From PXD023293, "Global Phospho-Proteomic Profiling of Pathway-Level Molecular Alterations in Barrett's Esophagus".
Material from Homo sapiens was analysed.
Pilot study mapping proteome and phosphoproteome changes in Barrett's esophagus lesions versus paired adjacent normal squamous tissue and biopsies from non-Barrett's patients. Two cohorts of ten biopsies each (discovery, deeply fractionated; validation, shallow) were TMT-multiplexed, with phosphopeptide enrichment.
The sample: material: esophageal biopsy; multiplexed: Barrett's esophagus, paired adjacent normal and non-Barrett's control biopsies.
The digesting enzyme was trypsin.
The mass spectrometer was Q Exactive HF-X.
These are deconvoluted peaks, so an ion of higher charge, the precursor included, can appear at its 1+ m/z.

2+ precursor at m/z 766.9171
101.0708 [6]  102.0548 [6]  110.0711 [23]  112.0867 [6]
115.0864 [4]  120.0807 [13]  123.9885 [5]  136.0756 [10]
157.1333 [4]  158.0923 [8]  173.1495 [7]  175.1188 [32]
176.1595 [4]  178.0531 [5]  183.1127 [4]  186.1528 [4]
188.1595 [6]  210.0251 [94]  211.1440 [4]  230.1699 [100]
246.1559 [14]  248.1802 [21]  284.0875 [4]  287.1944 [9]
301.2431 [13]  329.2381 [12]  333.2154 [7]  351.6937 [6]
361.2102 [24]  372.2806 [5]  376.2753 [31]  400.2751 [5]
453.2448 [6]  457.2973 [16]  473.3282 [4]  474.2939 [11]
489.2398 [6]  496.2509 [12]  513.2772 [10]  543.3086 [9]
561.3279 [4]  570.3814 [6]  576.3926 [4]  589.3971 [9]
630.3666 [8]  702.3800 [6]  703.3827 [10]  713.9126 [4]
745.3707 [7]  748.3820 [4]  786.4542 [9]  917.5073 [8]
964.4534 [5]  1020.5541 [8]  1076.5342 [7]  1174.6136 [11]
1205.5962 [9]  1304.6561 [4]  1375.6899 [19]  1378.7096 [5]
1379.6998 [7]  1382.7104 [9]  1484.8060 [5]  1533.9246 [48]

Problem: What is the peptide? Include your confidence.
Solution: (+229.16)-VQLSEFSPPGSR (confident, 99%)

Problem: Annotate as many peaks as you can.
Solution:
ion	m/z
imm Q	101.07
imm E	102.05
imm R-17	112.09
imm F	120.08
y1-17	158.09
y1	175.12
tag ion	230.17
a1	301.24
b1	329.24
b2	457.30
y5-17	496.25
y5	513.28
b3	570.38
b5	786.45
b7	1020.55
y10	1076.53

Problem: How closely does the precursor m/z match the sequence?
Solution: Computed m/z 766.9171, giving -0.1 ppm error.